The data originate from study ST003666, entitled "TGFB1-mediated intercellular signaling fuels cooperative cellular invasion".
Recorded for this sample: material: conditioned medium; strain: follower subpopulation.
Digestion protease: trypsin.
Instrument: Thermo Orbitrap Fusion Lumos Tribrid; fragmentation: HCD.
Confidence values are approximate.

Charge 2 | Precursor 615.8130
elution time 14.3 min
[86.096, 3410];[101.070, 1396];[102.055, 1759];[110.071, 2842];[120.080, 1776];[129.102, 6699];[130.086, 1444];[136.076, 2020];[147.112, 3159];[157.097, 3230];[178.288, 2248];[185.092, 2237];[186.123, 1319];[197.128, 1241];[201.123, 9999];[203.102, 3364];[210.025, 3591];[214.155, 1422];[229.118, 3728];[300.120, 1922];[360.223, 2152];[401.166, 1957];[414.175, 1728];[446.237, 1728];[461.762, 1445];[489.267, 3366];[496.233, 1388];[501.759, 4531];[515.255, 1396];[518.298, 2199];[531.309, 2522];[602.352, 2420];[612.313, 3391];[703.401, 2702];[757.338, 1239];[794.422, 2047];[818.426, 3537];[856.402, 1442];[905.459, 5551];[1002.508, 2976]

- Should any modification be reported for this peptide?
  No, none.

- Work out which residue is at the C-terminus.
  Lysine, written K.

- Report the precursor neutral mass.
  Subtract 1.00728 from the m/z and multiply the result by 2: 1229.611 Da.

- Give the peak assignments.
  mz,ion
86.096,imm(L/I)
102.055,imm(E)
129.102,y1-18
130.086,y1-17
147.112,y1
157.097,int PS-28
185.092,int PS
201.123,a2
229.118,b2
300.120,int PSD
360.223,y3
401.166,int PSDT
489.267,y4
501.759,y9^2+
602.352,y5
703.401,y6
818.426,y7
905.459,y8
1002.508,y9

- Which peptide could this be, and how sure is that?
  VEPSDTIENVK
Posterior probability: 99%

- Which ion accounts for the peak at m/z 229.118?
  mz=229.118; ion=b2; description=the first 2 residues (VE), charge 1+

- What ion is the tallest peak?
  m/z 201.123 is identified as a2, representing the first 2 residues (VE), charge 1+, minus CO.

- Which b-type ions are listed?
  b2.